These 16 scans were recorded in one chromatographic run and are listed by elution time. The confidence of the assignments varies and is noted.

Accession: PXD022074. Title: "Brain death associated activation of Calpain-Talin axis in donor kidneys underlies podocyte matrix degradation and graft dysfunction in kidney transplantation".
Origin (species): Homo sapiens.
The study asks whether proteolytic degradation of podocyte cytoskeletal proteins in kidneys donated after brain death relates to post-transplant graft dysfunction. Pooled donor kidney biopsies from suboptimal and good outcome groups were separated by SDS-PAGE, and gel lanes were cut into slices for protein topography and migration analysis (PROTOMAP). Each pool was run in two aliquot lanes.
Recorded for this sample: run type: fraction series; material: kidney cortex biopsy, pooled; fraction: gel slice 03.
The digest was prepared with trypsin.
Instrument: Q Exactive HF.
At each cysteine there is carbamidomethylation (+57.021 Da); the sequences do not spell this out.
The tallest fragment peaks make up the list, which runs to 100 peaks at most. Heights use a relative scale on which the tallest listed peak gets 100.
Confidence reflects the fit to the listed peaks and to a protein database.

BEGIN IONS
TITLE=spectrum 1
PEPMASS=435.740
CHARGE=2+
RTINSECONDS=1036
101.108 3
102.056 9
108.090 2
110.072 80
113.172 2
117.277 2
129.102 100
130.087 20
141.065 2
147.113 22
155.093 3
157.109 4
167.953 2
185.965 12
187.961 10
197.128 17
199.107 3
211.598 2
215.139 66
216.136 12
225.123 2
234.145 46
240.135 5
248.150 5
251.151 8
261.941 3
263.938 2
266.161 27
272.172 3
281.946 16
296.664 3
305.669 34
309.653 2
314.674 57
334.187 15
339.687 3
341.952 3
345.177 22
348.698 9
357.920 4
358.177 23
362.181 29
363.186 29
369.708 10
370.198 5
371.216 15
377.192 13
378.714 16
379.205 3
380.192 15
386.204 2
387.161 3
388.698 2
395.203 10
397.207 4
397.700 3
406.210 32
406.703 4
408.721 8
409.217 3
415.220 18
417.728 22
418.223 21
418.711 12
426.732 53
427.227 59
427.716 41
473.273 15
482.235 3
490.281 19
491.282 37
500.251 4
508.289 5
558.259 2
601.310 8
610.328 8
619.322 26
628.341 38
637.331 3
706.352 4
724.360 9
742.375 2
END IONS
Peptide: ELHKESK
Posterior probability: 0.99
Assigned peaks: K immonium 101.11, a1 102.06, H immonium 110.07, y1-H2O 129.10, y1-NH3 130.09, y1 147.11, a2 215.14, y2-H2O 216.14, b2-H2O 225.12, y2 234.15, int(LH) 251.15, int(HK) 266.16, y5-H2O(2+) 305.67, y5(2+) 314.67, y3-H2O 345.18, b3-H2O 362.18, y3 363.19, y6(2+) 371.22, int(HKE-H2O) 377.19, b3 380.19, int(HKE) 395.20, prec-H2O(2+) 426.73, prec-NH3(2+) 427.23, y4-H2O 473.27, int(HKES) 482.24, b4-H2O 490.28, y4 491.28, b4 508.29, y5-H2O 610.33, b5-H2O 619.32, y5 628.34, b5 637.33, b6-H2O 706.35, b6 724.36

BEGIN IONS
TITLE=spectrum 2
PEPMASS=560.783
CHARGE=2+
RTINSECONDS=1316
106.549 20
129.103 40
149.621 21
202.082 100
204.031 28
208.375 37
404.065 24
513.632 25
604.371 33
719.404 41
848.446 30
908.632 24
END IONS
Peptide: SNAEDTLRSK
Posterior probability: 0.90
Assigned peaks: y1-H2O 129.10, b2 202.08, y5 604.37, y6 719.40, y7 848.45

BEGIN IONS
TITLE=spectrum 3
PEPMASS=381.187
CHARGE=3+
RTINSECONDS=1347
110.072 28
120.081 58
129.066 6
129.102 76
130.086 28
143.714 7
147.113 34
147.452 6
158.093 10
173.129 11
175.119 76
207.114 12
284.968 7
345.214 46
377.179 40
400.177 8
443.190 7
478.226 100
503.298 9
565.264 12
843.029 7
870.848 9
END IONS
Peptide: FKSDSVTSDR
Posterior probability: 0.90
Assigned peaks: F immonium 120.08, y1-NH3 158.09, y1 175.12, y3 377.18, b4 478.23, b5 565.26

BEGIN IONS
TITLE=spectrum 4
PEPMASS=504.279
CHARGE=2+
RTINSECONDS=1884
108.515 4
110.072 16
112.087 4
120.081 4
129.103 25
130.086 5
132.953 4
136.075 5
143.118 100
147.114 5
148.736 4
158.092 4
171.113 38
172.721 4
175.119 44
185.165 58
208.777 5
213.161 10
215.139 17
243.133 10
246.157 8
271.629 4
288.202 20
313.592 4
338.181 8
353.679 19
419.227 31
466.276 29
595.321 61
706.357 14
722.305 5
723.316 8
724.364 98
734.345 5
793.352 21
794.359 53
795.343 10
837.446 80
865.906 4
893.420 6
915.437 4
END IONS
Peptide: GLLEEKYR
Posterior probability: 0.99
Assigned peaks: R-NH3 immonium 112.09, Y immonium 136.08, a2 143.12, y1-NH3 158.09, b2 171.11, y1 175.12, int(LE-CO) 215.14, int(LE) 243.13, y2 338.18, y5-H2O(2+) 353.68, y6(2+) 419.23, y3 466.28, y4 595.32, y5-H2O 706.36, y5 724.36, y6 837.45

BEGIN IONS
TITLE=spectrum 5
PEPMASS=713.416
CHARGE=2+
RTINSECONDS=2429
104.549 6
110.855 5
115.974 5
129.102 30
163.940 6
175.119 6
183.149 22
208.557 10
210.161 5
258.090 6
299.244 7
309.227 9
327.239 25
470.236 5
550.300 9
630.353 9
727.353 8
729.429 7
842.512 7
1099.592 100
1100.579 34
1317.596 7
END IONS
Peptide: KVVPCLVTPVTGR
Posterior probability: 0.90
Assigned peaks: y1 175.12, b2-H2O 210.16, int(PC) 258.09, a3 299.24, b3-H2O 309.23, b3 327.24, y10(2+) 550.30, y6 630.35, y7 729.43, y8 842.51, y10 1099.59

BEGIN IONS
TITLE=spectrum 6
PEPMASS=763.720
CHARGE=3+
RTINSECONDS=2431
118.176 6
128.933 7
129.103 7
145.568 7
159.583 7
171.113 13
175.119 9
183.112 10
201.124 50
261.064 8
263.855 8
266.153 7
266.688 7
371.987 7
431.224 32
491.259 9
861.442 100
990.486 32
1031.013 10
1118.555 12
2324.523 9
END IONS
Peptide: EVPTTLKECIQEPSSVSQTR
Posterior probability: 0.90
Assigned peaks: y1 175.12, a2 201.12, y8(2+) 431.22, y4 491.26, y8 861.44, y9 990.49, y18(2+) 1031.01

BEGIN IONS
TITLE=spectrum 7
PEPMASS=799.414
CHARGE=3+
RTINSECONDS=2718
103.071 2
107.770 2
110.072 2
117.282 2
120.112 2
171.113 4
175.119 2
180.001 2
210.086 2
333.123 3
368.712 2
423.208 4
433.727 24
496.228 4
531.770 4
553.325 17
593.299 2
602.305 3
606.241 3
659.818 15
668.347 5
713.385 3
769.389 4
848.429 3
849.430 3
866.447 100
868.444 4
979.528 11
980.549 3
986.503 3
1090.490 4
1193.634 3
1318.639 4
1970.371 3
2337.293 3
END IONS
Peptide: AGGM(ox)ATTGKEAVLDVIPTDIHQR
Posterior probability: 0.90
Assigned peaks: H immonium 110.07, int(AV) 171.11, y1 175.12, b4 333.12, y3-NH3 423.21, y7(2+) 433.73, b11(2+) 496.23, y4 553.33, b13-H2O(2+) 593.30, b13(2+) 602.31, b14(2+) 659.82, y5 668.35, y6 769.39, y7-H2O 848.43, y7 866.45, y8 979.53, y10 1193.63, b14 1318.64

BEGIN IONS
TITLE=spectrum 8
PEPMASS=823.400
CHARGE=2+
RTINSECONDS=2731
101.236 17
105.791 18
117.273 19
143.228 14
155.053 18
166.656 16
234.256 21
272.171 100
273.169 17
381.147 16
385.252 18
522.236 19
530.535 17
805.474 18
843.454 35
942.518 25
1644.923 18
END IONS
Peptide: NAQDM(ox)QVDETLIPR
Posterior probability: 0.90
Assigned peaks: y2 272.17, y3 385.25, y7 843.45, y8 942.52

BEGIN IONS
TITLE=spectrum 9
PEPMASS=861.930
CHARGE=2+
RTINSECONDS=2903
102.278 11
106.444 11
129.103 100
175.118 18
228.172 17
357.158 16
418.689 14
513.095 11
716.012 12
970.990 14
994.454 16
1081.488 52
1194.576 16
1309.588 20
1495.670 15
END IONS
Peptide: VKWDISDSDVQQFR
Posterior probability: 0.90
Assigned peaks: y1 175.12, b2 228.17, y8 994.45, y9 1081.49, y10 1194.58, y11 1309.59, y12 1495.67

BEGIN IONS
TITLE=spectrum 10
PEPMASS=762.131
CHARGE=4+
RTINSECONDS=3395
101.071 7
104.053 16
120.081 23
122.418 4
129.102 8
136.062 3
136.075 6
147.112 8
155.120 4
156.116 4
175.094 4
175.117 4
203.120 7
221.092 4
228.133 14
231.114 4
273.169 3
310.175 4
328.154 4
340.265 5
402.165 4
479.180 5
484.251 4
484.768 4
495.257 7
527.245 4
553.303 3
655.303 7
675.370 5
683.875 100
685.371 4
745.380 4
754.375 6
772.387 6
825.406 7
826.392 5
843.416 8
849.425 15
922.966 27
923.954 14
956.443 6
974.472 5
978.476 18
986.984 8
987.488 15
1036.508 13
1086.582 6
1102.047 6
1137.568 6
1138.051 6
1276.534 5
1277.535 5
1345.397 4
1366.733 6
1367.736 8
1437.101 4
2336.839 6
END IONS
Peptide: IGTDGTQVAMVQFTDDPRTEFKLNAYK
Posterior probability: 0.90
Assigned peaks: Q immonium 101.07, M immonium 104.05, F immonium 120.08, y1-H2O 129.10, Y immonium 136.08, y1 147.11, int(MV-CO) 203.12, int(QV) 228.13, int(MV) 231.11, y2 310.18, int(FTDD) 479.18, int(PRTE) 484.25, y4 495.26, b6-H2O 527.25, b7-H2O 655.30, y11-NH3(2+) 675.37, y11(2+) 683.88, b8-H2O 754.38, b8 772.39, b9-H2O 825.41, b9-NH3 826.39, b9 843.42, y14(2+) 849.43, y15(2+) 922.97, b10-H2O 956.44, b10 974.47, y16-NH3(2+) 978.48, y16(2+) 986.98, y16(2+) isotope 987.49, y17(2+) 1036.51, y18(2+) 1102.05, y19(2+) 1137.57, y11 1366.73, y11 isotope 1367.74

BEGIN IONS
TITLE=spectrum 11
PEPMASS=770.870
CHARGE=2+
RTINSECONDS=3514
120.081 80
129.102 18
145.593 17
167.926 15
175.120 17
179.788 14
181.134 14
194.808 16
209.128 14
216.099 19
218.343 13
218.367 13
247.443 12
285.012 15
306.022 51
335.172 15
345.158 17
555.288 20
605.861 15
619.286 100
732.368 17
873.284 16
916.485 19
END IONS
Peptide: NTFMMIALPNM(ox)NK
Posterior probability: 0.90
Assigned peaks: F immonium 120.08, y1-H2O 129.10, b2 216.10, a3 335.17, b3-H2O 345.16, y5-CH4SO 555.29, y5 619.29, y6 732.37, y8 916.49

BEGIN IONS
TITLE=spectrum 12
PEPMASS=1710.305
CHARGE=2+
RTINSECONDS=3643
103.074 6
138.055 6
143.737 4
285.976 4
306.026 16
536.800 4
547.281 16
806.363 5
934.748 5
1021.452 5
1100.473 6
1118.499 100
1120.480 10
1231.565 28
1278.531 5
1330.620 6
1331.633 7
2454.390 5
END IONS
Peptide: TMTVEVEGSTVNDQQLEEVVLPSEEEGGGAGTK
Posterior probability: 0.60
Assigned peaks: y7 547.28, y11 1021.45, y12-H2O 1100.47, y12 1118.50, y13 1231.57

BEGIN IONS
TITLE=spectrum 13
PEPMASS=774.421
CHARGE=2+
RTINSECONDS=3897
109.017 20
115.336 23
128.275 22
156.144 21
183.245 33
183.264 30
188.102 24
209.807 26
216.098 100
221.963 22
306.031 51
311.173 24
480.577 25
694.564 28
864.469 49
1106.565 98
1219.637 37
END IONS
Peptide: NTLLNGAAIFFPNR
Posterior probability: 0.90
Assigned peaks: a2 188.10, b2 216.10, b3-H2O 311.17, y7 864.47, y10 1106.57, y11 1219.64

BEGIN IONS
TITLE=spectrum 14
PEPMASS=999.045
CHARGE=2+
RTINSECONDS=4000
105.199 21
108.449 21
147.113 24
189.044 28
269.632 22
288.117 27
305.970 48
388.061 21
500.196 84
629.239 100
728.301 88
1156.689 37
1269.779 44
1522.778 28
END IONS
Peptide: (pyro)-QTTGEEVLLIQEKLDGIK
Posterior probability: 0.90
Assigned peaks: y1 147.11, int(TGE) 288.12, b5 500.20, b6 629.24, b7 728.30, y10 1156.69, y11 1269.78

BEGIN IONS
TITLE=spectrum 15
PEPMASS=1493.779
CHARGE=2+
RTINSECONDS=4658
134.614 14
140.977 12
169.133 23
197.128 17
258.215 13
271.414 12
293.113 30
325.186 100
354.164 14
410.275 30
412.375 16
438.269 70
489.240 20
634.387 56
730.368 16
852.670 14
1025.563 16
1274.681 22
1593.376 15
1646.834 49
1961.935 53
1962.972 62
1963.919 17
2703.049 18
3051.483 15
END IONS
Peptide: YEVPVPLNIPSMPSSTPEGQLYDVLIK
Posterior probability: 0.60
Assigned peaks: b2 293.11, b4 489.24, b9 1025.56, y11 1274.68, y15 1646.83

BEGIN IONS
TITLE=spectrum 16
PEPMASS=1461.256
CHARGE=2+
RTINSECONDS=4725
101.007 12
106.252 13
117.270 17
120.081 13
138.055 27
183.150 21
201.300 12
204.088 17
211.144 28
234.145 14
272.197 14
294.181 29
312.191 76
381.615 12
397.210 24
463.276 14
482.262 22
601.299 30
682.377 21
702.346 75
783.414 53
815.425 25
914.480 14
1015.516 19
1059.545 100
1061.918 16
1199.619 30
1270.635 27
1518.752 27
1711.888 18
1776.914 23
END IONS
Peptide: TMPLTSTSLTIGSLALAGM(ox)PFLTGFYSK
Posterior probability: 0.90
Assigned peaks: F immonium 120.08, int(PL-CO) 183.15, int(PL) 211.14, y2 234.15, int(PLT-H2O) 294.18, int(PLT) 312.19, y3 397.21, y5 601.30, y6 702.35, y7 815.43, b9-H2O 914.48, b10-H2O 1015.52, y9 1059.55, y14 1518.75